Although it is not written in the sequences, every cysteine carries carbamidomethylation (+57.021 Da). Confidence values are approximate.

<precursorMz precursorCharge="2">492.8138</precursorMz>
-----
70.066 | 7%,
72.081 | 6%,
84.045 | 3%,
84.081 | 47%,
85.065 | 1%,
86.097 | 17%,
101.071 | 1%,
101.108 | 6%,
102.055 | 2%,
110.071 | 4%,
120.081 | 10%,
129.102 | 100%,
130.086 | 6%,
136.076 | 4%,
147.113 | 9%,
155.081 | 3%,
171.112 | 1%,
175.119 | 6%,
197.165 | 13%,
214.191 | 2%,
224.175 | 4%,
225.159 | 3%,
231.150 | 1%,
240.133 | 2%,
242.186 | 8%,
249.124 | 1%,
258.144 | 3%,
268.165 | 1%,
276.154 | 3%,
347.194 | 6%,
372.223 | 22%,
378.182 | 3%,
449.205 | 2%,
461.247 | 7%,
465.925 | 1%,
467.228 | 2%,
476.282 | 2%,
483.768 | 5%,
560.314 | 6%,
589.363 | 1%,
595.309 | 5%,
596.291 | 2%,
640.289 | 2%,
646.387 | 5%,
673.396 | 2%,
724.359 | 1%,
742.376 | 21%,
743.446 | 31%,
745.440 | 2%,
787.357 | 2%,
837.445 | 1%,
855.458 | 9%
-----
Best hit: KLPGLSTIR - 99%
PTMs: none
Formula: C44H81N13O12
Precursor mass error: +0.3 ppm
Explained intensity: 40%
Cleavages seen: 5 of 8
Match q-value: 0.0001
Taxon: Nasonia vitripennis
Fragment ions: 175.119 (y1), 476.282 (y4), 589.363 (y5), 646.387 (y6), 743.446 (y7), 372.223 (y7^2+), 242.186 (b2), 224.175 (b2-H2O), 225.159 (b2-NH3), 101.108 (a1), 214.191 (a2), 240.133 (int GLS-H2O), 258.144 (int GLS), 268.165 (int LPG), 70.066 (immonium P), 84.081 (immonium K-NH3), 86.097 (immonium L/I)
Further peaks fit a co-eluting peptide: KIFTFAEK, 2+, precursor 492.28. Ions: 147.113 (y1), 276.154 (y2), 347.194 (y3), 595.309 (y5), 742.376 (y6), 837.445 (b7), 855.458 (y7)

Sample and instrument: The sample under study is from Nasonia vitripennis. The protease used was trypsin. The instrument in this experiment was Q Exactive HF.